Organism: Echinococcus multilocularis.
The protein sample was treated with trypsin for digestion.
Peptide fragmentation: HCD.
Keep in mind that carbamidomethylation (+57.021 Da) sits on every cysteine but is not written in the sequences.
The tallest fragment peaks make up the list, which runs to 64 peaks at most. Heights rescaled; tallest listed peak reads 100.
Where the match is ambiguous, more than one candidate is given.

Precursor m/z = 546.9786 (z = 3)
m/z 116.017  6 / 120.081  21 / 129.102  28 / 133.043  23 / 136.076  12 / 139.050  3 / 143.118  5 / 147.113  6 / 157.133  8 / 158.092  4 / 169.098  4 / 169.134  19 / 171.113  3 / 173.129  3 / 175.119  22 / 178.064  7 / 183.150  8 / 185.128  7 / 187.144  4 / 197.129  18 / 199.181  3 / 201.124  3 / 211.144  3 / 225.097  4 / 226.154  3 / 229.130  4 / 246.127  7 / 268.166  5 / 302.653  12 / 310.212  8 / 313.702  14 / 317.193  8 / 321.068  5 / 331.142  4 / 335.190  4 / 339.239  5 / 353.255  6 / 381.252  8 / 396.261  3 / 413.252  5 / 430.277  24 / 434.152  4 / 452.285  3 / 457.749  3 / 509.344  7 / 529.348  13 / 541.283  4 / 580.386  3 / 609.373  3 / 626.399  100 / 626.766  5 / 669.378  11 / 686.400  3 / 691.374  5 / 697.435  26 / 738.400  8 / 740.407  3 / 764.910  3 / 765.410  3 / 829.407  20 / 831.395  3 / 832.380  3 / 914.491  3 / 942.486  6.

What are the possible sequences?
KPIGLCCIAPVLAAR (99%)

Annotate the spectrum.
ion	m/z
y6	626.40
y7	697.44
y4	430.28
immonium C(cam)	133.04
y1	175.12
b7	829.41
int. PV-CO	169.13
int. PV	197.13
y6^2	313.70
y5	529.35
b6	669.38
int. PIGL	381.25
int. PI-CO	183.15
int. IA-CO	157.13
int. PVL	310.21
y3	317.19
b5	509.34
int. IA	185.13
b8	942.49
int. IG-CO	143.12
int. PIG	268.17
int. CC	321.07
y4-NH3	413.25
b3	339.24
int. GLC	331.14
y1-NH3	158.09
int. PIGLC	541.28
int. AP	169.10
b6^2	335.19
y2-NH3	229.13
int. LCC	434.15
int. IG	171.11
b2	226.15
y6-NH3	609.37
a8	914.49
b4	396.26
int. PI	211.14
int. PVLAA	452.29